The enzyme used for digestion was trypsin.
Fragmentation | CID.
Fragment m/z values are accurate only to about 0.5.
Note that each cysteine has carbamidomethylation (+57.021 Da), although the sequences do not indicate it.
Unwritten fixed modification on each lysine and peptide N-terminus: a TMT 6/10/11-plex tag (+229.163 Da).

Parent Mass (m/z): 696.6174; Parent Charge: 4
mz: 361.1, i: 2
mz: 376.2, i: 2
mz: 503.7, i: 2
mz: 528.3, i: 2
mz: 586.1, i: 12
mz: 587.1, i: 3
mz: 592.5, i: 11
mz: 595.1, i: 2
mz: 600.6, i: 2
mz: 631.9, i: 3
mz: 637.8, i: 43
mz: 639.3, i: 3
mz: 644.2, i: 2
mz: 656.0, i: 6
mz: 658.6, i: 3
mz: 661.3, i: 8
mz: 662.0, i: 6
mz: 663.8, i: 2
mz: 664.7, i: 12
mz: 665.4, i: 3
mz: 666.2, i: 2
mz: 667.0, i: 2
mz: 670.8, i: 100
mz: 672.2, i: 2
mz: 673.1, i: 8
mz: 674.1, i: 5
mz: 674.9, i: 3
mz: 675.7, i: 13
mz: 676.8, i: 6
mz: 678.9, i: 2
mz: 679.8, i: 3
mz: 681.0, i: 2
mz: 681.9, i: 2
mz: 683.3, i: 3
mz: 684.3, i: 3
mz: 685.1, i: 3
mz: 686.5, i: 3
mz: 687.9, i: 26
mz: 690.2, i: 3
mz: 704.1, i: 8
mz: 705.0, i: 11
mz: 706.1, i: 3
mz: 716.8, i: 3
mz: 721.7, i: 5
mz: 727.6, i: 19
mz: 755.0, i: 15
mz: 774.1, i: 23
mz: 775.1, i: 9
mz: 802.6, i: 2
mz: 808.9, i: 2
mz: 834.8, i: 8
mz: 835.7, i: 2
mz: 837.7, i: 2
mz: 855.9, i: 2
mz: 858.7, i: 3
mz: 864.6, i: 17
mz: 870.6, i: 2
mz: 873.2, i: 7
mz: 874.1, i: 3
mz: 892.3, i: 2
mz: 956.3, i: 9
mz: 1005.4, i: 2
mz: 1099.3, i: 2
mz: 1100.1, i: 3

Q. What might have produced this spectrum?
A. LSRPGMALGAPEVCNQVTSPQSVR
Chance of being right: 0.99

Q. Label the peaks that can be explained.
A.
| m/z | ion |
|---|---|
| 361.1 | y3 |
| 586.1 | y5 or b3 |
| 592.5 | b10^2 |
| 673.1 | y6 |
| 683.3 | b4 |
| 687.9 | y12^2 |
| 705.0 | b12^2 |
| 755.0 | b13^2 |
| 774.1 | y7 |
| 775.1 | y7 13C |
| 834.8 | b14^2 |
| 864.6 | y16^2 |
| 873.2 | y8 |
| 874.1 | y8 13C |
| 956.3 | b16^2 |

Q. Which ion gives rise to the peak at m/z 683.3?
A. The ion at m/z 683.3 is b4, corresponding to the first 4 residues (LSRP), charge 1+.

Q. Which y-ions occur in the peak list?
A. y3, y6, y7, y8, y12 and y16.

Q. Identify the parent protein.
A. R3H domain-containing protein 2 (R3hdm2, Q80TM6), residues 405 to 428.